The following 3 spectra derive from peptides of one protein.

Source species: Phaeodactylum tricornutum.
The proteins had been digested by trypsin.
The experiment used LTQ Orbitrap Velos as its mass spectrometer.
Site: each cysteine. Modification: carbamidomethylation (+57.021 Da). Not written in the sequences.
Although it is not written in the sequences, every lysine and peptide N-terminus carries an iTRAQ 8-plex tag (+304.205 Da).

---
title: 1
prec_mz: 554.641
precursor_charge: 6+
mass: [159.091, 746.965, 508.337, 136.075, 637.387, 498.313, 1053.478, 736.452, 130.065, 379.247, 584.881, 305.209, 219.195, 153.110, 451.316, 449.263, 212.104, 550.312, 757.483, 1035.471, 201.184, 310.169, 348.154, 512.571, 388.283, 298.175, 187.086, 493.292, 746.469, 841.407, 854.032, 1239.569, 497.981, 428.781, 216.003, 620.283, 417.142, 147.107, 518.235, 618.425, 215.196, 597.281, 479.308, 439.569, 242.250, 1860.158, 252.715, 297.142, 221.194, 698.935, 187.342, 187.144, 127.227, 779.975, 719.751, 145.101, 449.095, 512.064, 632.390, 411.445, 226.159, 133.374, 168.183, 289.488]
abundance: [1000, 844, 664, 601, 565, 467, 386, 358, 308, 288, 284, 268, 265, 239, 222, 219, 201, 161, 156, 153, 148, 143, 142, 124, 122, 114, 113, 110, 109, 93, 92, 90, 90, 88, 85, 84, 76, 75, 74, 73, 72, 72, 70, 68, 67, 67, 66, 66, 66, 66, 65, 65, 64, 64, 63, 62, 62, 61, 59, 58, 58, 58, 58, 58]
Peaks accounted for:
| m/z | ion |
|---|---|
| 451.32 | y1+ |
| 226.16 | y1++ |
| 508.34 | y2+ |
| 637.39 | y3+ |
| 736.45 | y4+ |
| 584.88 | y5++ |
| 746.97 | y8++ |
| 498.31 | y8+++ |
| 854.03 | y10++ |
| 449.26 | b2+ |
| 550.31 | b3+ |
| 1053.48 | b7+ |
| 1239.57 | b8+ |
| 1035.47 | b7-H2O+ |
| 212.10 | internal PN |
| 417.14 | internal WDD |
| 757.48 | internal PNLK |
| 136.08 | imm. Y |
| 159.09 | imm. W |
| 305.21 | intact tag |
Sequence: SGTSWDDWLYTTLPNLKVEGK
Confidence: 0.99
Alternative assignments: n/a

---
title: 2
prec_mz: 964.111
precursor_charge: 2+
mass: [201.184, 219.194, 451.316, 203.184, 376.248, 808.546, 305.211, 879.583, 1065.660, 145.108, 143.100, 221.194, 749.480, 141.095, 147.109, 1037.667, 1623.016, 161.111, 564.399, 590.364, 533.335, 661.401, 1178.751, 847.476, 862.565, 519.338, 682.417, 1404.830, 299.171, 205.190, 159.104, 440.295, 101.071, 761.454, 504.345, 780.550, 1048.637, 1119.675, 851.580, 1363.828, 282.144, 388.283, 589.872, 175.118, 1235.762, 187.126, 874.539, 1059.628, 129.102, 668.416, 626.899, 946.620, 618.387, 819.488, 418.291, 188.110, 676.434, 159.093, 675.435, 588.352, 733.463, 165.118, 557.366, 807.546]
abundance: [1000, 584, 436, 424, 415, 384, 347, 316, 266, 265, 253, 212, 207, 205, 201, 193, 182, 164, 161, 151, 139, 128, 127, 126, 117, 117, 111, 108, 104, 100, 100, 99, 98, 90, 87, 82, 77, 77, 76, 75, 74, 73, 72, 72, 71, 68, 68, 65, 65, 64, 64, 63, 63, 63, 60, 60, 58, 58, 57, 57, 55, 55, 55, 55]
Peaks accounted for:
| m/z | ion |
|---|---|
| 451.32 | y1+ |
| 564.40 | y2+ |
| 749.48 | y4+ |
| 862.57 | y5+ |
| 1048.64 | y6+ |
| 1119.68 | y7+ |
| 376.25 | b1+ |
| 808.55 | b2+ |
| 879.58 | b3+ |
| 1065.66 | b4+ |
| 533.34 | b4++ |
| 1178.75 | b5+ |
| 589.87 | b5++ |
| 1235.76 | b6+ |
| 618.39 | b6++ |
| 1363.83 | b7+ |
| 682.42 | b7++ |
| 675.44 | y3-NH3+ |
| 780.55 | a2+ |
| 851.58 | a3+ |
| 1037.67 | a4+ |
| 299.17 | internal IGQ |
| 101.07 | imm. Q |
| 159.09 | imm. W |
| 305.21 | intact tag |
Sequence: AKAWIGQLK
Confidence: 0.99
Alternative assignments: n/a

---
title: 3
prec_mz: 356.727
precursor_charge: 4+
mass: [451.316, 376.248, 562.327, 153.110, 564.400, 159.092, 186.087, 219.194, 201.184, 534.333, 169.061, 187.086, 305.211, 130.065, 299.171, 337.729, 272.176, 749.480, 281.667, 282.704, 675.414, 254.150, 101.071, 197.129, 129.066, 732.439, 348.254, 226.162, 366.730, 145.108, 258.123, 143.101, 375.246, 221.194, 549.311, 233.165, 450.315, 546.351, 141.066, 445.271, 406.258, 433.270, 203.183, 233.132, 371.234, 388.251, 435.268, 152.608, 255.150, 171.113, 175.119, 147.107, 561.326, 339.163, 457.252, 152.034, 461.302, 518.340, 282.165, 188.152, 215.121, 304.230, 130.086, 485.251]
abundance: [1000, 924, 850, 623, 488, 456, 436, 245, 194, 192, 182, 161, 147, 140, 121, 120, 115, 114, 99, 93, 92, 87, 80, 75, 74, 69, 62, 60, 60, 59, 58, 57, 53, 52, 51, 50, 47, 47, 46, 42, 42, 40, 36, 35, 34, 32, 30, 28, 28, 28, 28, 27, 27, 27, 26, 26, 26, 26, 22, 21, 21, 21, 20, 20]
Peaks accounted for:
| m/z | ion |
|---|---|
| 451.32 | y1+ |
| 226.16 | y1++ |
| 564.40 | y2+ |
| 282.70 | y2++ |
| 749.48 | y4+ |
| 375.25 | y4++ |
| 376.25 | b1+ |
| 562.33 | b2+ |
| 675.41 | b3+ |
| 732.44 | b4+ |
| 366.73 | y4-NH3++ |
| 348.25 | a1+ |
| 534.33 | a2+ |
| 171.11 | internal IG |
| 186.09 | internal GQ |
| 299.17 | internal IGQ |
| 485.25 | internal WIGQ |
| 101.07 | imm. Q |
| 159.09 | imm. W |
| 305.21 | intact tag |
Sequence: AWIGQLK
Confidence: 0.99
Alternative assignments: n/a

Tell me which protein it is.
Flavodoxin-like domain-containing protein (PTTT1_LOCUS35102, A0A8J9X989).

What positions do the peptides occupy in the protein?
SGTSWDDWLYTTLPNLKVEGK (99-119), AKAWIGQLK (194-202), AWIGQLK (196-202).

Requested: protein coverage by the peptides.
Out of 207 residues, 30; that is 14%.